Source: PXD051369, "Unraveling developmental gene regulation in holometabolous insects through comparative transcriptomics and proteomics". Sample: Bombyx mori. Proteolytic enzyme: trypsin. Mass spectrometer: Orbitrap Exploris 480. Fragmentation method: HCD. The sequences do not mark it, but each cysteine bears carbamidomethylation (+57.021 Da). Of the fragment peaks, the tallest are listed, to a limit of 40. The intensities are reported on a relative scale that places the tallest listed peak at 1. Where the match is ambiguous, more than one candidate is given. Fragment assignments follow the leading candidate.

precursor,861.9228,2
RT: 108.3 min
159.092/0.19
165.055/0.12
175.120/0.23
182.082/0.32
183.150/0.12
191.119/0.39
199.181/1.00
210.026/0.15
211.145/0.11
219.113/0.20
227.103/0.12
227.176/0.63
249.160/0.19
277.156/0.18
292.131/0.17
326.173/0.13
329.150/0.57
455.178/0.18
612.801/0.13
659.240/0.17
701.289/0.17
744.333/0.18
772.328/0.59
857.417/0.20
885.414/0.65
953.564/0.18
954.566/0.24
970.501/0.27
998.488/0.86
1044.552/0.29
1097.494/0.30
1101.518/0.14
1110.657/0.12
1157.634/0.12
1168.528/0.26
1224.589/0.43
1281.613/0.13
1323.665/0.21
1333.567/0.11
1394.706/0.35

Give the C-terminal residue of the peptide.
Y, that is, tyrosine.

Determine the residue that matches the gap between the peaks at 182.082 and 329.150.
A gap of 147.068 fits phenylalanine (F), residue mass 147.068.

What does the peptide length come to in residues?
It contains 15 residues.

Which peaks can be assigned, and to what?
182.082 y(1); 329.150 y(2); 227.176 b(2); 885.414 b(8); 998.488 b(9); 1224.589 b(11); 612.801 b(11)++; 1323.665 b(12); 1394.706 b(13); 199.181 a(2); 857.417 a(8); 970.501 a(9); 183.150 int LP-CO; 191.119 int AF-CO; 211.145 int LP; 219.113 int AF; 227.103 int PE; 326.173 int PEV

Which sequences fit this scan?
ILAGDYDHLPEVAFY - confident